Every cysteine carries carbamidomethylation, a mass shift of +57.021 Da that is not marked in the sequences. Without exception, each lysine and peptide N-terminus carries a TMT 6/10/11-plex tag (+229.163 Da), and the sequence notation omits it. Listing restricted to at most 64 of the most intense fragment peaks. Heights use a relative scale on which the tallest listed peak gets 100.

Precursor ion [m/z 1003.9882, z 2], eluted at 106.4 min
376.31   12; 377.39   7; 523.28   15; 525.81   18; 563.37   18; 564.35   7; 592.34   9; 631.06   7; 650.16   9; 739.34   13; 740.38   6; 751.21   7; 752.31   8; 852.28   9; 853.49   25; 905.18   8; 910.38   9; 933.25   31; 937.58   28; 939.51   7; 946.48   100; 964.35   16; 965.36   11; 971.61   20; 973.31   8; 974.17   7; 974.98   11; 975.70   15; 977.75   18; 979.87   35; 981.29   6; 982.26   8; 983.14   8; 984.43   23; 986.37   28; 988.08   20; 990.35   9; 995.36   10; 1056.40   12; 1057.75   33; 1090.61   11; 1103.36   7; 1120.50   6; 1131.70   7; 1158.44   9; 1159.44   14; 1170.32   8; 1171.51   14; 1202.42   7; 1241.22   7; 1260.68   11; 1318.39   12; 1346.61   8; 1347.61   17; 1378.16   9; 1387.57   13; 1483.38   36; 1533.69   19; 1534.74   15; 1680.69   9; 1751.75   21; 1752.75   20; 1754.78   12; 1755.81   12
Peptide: FGESTTGFNFS(+79.97)FK
Estimated confidence: high
Alternative assignments: -
Molecular formula: C85[13C]8H134N17[15N]2O28P | Error: +1.3 ppm | Bonds covered: 8 of 12 | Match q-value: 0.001 | Source protein: E3 SUMO-protein ligase RanBP2 (RANBP2, P49792) | Protein positions: 2260-2272 | Taxon: Homo sapiens | Measured neutral mass: 2005.962 Da | Residues whose order the peaks leave open: F1-E3, G7-F8, F10-S11
Fragment assignments: 376.31 -> y1 | 523.28 -> y2 | 563.37 -> b3 | 564.35 -> b3 M+1 | 592.34 -> y3-H3PO4 | 650.16 -> b4 | 739.34 -> y4-H3PO4 | 740.38 -> y4-H3PO4 M+1 | 751.21 -> b5 | 852.28 -> b6 | 853.49 -> y5-H3PO4 | 1056.40 -> b8 | 1057.75 -> y7-H3PO4 | 1158.44 -> y8-H3PO4 | 1170.32 -> b9 | 1346.61 -> y10-H3PO4 | 1533.69 -> b12-H3PO4 | 1534.74 -> b12-H3PO4 M+1

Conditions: The biological material was derived from Homo sapiens. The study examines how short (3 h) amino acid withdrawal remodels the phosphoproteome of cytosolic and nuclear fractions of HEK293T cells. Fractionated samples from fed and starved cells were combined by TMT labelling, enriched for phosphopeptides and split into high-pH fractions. Digestion protease: trypsin. Spectra from Orbitrap Fusion Lumos, fragmentation method CID. The fragment scans are low resolution (about ±0.5 m/z).